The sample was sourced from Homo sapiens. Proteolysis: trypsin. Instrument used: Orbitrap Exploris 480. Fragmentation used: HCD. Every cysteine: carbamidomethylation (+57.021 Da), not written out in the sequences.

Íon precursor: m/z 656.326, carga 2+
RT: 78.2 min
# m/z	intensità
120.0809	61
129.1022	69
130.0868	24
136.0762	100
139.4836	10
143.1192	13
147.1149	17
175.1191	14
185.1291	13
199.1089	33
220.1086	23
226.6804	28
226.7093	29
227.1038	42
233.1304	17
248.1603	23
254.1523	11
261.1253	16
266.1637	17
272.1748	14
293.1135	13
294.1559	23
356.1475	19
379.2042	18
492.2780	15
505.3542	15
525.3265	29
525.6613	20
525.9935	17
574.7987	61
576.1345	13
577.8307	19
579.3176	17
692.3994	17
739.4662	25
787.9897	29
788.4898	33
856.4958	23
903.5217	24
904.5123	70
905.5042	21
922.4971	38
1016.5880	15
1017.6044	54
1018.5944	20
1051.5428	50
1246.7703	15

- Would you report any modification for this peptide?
  The answer is no.

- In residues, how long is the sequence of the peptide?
  Length: 11 residues.

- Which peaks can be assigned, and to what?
  y1 (147.1149); y2 (248.1603); y3 (379.2042); y4 (492.2780); y5 (579.3176); y6 (692.3994); y8 (922.4971); y9 (1051.5428); y10^2+ (574.7987); b2 (261.1253); y1-H2O (129.1022); y1-NH3 (130.0868); a2 (233.1304); int. PEE (356.1475); imm Y (136.0762)

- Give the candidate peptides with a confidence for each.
  YPEETLSLMTK
Match confidence: 99%

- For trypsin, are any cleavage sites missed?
  No site was missed.

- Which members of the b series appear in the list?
  b2.

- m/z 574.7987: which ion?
  m/z 574.7987 is y10^2+: the last 10 residues (PEETLSLMTK), charge 2+.